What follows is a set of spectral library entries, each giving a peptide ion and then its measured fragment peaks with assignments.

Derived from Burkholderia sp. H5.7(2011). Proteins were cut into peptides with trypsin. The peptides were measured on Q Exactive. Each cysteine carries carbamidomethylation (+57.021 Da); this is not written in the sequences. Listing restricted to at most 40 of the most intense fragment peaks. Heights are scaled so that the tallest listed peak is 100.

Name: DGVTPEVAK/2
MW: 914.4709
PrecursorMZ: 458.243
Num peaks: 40
70.066 10 imm P
72.081 100 imm V
74.060 6 imm T
84.081 29 imm K-NH3
86.097 47
88.039 7 a1
129.102 37 y1-H2O
130.086 9 y1-NH3
145.059 6 a2
147.113 18 y1
157.133 18
173.055 16 b2
175.119 20
185.128 12
201.121 7 y2-NH3
208.493 7
218.150 11 y2
226.118 9
227.101 10 PE internal
244.127 11 a3
272.121 10 b3
272.157 5 y5++
317.215 12 y3
326.170 11 PEV internal
328.146 7
355.156 5 b4-H2O
366.221 5
373.169 5 b4
397.202 6
401.740 6
427.212 8
441.241 7
449.748 13
498.248 5
543.313 43 y5
617.351 5
644.360 46 y6
688.391 8
731.431 10
802.464 6
How sure: 99%

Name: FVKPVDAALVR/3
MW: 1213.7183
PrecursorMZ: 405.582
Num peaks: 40
84.081 23 imm K-NH3
86.097 34 imm L/I
110.072 4
115.087 8
120.081 100 imm F
126.103 6
129.103 51
147.113 4
157.134 7 AL-CO internal
159.077 5 DA-CO internal
169.134 13 PV-CO internal
175.119 29 y1
183.150 4
185.129 4 AL internal
185.165 5
187.072 4 DA internal
197.128 5 PV internal
219.149 31 a2
247.144 8 b2
257.161 9 y2-NH3
272.188 9
274.187 28 y2
297.229 7
312.155 10 PVD internal
349.190 13
383.193 6 PVDA internal
387.271 48 y3
420.752 6 y8++
440.251 10 KPVD internal
458.309 41 y4
484.796 7 y9++
511.288 8
529.347 26 y5
600.317 7
644.373 21 y6
686.388 9 b6
697.373 5
743.440 5 y7
757.428 4 b7
840.495 22 y8
How sure: 99%

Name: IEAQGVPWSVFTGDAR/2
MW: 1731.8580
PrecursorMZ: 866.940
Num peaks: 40
120.081 3 imm F
129.103 4
136.076 5
157.134 2
175.120 4 y1
200.103 7
215.139 4 a2
243.134 13 b2
246.157 18 y2
257.125 6 AQG internal
285.157 6 QGV internal
311.137 3 EAQ-H2O internal
314.171 5 b3
328.199 4
329.148 2 EAQ internal
356.194 3 AQGV internal
368.158 3
381.215 3
386.170 3 EAQG internal
457.245 3
470.261 2
471.259 3 a5
485.236 6
499.254 3 b5
519.254 2 y5
568.782 3
570.327 3
666.321 4 y6
667.324 4
852.425 5 y8
853.425 5 y8 iso1
876.438 3
1039.507 2
1118.545 3
1135.557 46 y10
1136.559 100
1235.623 3
1291.659 3 y12
1292.650 11
1491.731 3
How sure: 99%

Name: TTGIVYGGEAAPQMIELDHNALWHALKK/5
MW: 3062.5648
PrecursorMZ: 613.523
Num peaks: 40
217.137 24
226.119 74 PQ internal
228.134 17
242.114 20 b3-H2O
244.093 20 GGE internal
275.208 16 y2
345.213 23 a4
357.160 24 PQM internal
373.209 27 b4
407.154 15 YGGE internal
454.266 16 b5-H2O
459.327 18 y4
472.278 30 b5
507.524 14
511.777 19
512.026 26
512.277 21
560.828 20
596.392 18 y5
609.352 18 y10++
618.329 14
676.356 22
682.033 68 y17+++
682.367 100 y17+++ iso1
723.408 16 y12++
782.470 20 y6
787.925 24 y13++
844.470 29 y14++
844.972 33 y14++ iso1
878.426 28 b9
901.502 30
909.992 55 y15++
910.491 71 y15++ iso1
949.469 20 b10
965.509 21 y16-NH3++
966.557 16
974.020 14 y16++
974.522 21 y16++ iso1
1022.544 30 y17++
1023.048 48 y17++ iso1
How sure: 99%

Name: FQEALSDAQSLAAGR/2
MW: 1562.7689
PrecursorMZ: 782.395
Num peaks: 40
120.081 87 imm F
129.102 7
165.102 43
175.119 7 y1
201.087 6 EA internal
232.141 10 y2
242.081 4
248.141 4 a2
258.107 8 QE internal
259.108 23 b2-NH3
276.134 73 b2
276.169 2
303.177 15 y3
303.686 3
312.119 4
314.170 4 EAL internal
329.144 10 QEA internal
357.140 4
374.214 20 y4
388.150 6 b3-NH3
397.208 4
405.177 29 b3
459.187 7 b4-NH3
476.213 20 b4
487.298 7 y5
574.330 18 y6
699.850 4 y14-H2O++
702.391 16 y7
703.383 4
738.363 5
773.426 37 y8
888.453 31 y9
957.458 4
975.486 100 y10
1088.569 50 y11
1159.607 40 y12
1270.655 8
1271.628 4 y13-NH3
1288.650 55 y13
1290.637 7
How sure: 99%